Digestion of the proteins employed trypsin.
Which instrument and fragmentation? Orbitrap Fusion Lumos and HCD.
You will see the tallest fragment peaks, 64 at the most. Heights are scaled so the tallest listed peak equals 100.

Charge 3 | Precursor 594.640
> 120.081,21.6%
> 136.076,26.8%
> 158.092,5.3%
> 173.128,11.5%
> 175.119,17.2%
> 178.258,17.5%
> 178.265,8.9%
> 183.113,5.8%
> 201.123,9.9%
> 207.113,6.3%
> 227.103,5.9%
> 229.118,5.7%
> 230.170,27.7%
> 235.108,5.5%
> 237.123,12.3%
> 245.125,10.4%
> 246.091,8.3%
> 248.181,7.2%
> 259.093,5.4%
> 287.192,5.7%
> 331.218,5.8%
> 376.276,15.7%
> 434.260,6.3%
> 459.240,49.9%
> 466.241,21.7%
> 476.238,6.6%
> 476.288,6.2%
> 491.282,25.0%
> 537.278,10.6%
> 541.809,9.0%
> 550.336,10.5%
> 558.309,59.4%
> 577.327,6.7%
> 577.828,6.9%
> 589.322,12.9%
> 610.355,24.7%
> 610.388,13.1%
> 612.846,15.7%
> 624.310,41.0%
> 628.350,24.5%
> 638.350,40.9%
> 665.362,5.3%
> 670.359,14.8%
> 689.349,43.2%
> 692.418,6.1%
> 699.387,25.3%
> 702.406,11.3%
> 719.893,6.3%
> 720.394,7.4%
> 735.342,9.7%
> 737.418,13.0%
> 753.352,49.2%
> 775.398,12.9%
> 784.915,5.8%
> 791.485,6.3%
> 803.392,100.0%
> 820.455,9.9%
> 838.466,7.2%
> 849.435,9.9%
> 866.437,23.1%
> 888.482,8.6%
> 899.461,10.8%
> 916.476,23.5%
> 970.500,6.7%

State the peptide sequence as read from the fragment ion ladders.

Neutral mass 1780.898 Da (precursor m/z 594.640, 3+).

The y ions, taken from the C-terminus, build up from water plus a proton (19.018):
y1 175.119: +156.101 = R
y? 466.241: +291.122 = possibly Q + Y (order not shown)
y? 537.278: +71.037 = A
y? 624.310: +87.032 = S
y? 753.352: +129.042 = E
y? 866.437: +113.085 = L/I
Whole peptide (MH+) minus the last y ion: 915.47 = a stretch that the mass alone does not identify

Beginning at a proton (1.007), read the b ions from the N-terminus:
b2 459.240: +458.233 = possibly D + N, after taking off the terminal +229.16 (order not shown)
b3 558.309: +99.069 = V
b4 689.349: +131.040 = M
b5 803.392: +114.043 = N
b6 916.476: +113.084 = L/I

That gives <gap 458.233>VMNLLESA<gap 291.122>R; these steps do not settle the rest. Any L could be I.

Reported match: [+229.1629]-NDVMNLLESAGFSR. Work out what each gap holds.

458.233: [+229.1629]-ND, 458.233 by calculation
291.122: GFS, 291.122 by calculation
Whole peptide: calculated 1780.898 Da, measured 1780.898.

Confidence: 0.99
Marked peaks:
- b5, 803.39
- b3, 558.31
- b2, 459.24
- y7, 753.35
- b4, 689.35
- y6, 624.31
- whole tag, 230.17
- b6, 916.48
- y8, 866.44
- y4, 466.24
- imm(F), 120.08
- y1, 175.12
- a5, 775.40
- y5, 537.28
- y2-NH3, 245.13
- y7-H2O, 735.34
- a6, 888.48
- MN internal, 246.09
- FS-CO internal, 207.11
- FS internal, 235.11
- y1-NH3, 158.09
Likely also present: [+229.1629]-GFGFVTYATVEEVDAAMNARPHK[+229.1629] [z=5] - y1 376.28, b2 434.26, b3 491.28, y3 610.39, b4 638.35, b5 737.42, b6 838.47